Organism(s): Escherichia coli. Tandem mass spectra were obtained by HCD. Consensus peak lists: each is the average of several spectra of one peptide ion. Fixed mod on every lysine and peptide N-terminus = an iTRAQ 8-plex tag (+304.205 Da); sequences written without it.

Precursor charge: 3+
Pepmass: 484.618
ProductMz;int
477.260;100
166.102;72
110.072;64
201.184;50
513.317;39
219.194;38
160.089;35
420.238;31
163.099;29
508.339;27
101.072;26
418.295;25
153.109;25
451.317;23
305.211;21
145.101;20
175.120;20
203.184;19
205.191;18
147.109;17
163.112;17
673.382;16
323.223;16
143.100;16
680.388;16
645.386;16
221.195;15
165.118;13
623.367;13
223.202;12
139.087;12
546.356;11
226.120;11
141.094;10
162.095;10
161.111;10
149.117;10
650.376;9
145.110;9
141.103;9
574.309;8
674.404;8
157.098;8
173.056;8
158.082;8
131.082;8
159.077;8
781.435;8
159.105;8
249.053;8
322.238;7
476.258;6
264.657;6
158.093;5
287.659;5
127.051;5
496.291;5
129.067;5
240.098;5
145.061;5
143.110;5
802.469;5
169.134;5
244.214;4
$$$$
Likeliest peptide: LQQQHPQLR
Confidence: 99%
PTMs: only the fixed ones; Formula: C56[13C]7H106N21[15N]O17; Intensity explained: 23%; Source protein: Exodeoxyribonuclease 7 large subunit (xseA, P04994); Protein positions: 303-311; Protein's organism: Escherichia coli; Stretches of unproven order: P6-L8
Marked peaks: 110.07 (imm H), 513.32 (y4), 101.07 (imm Q), 418.30 (b1), 305.21 (cleaved tag), 175.12 (y1), 546.36 (b2), 650.38 (y5), 574.31 (b7-NH3^2), 674.40 (b3), 158.09 (y1-NH3), 496.29 (y4-NH3), 802.47 (b4)